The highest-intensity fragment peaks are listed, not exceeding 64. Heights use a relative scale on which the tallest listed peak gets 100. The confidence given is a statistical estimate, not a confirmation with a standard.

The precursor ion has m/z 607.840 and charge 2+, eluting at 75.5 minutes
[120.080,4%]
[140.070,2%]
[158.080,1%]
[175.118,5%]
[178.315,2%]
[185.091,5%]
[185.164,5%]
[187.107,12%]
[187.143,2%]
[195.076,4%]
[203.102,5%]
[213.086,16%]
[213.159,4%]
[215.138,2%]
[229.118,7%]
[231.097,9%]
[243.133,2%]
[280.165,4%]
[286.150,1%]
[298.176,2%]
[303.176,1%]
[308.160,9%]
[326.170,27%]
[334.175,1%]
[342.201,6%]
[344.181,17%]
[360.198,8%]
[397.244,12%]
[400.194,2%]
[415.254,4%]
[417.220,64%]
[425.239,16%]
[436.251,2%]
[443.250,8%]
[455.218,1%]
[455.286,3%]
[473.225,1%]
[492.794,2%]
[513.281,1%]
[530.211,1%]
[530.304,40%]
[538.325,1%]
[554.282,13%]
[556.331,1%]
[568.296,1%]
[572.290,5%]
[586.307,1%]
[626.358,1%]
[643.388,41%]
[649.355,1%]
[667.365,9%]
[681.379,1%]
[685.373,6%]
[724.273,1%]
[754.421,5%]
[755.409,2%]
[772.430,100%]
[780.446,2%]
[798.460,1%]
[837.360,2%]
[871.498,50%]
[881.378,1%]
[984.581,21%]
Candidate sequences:
1. ETLVELLGGQR (confidence 0.99)
Modified residues: none
Precursor neutral mass: 1213.665 Da
Stretches of unproven order: E1-T2
Annotation: 772.430 is y7; 417.220 is y4; 871.498 is y8; 643.388 is y6; 530.304 is y5; 326.170 is b3-H2O; 984.581 is y9; 344.181 is b3; 213.086 is b2-H2O; 425.239 is b4-H2O; 554.282 is b5-H2O; 231.097 is b2; 667.365 is b6-H2O; 360.198 is y3; 443.250 is b4; 229.118 is internal-VE; 342.201 is internal-LVE; 685.373 is b6; 203.102 is a2; 754.421 is y7-H2O; 185.164 is internal-LV-CO; 572.290 is b5; 175.118 is y1; 415.254 is a4; 213.159 is internal-LV; 455.286 is internal-LVEL; 400.194 is y4-NH3; 780.446 is b7-H2O; 492.794 is y9^2+; 755.409 is y7-NH3; 436.251 is y8^2+; 243.133 is internal-EL; 215.138 is internal-TL; 187.143 is internal-TL-CO; 303.176 is y2; 798.460 is b7; 513.281 is y5-NH3; 626.358 is y6-NH3; 286.150 is y2-NH3

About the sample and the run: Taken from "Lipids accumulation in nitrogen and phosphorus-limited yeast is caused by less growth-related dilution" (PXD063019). The study's record names Yarrowia lipolytica and Rhodotorula toruloides. Recorded for this sample: strain: IFO0880; material: cells; method: label-free data-dependent acquisition, Orbitrap Fusion Lumos. The peptides result from digestion with trypsin. The peptide ions were fragmented by HCD.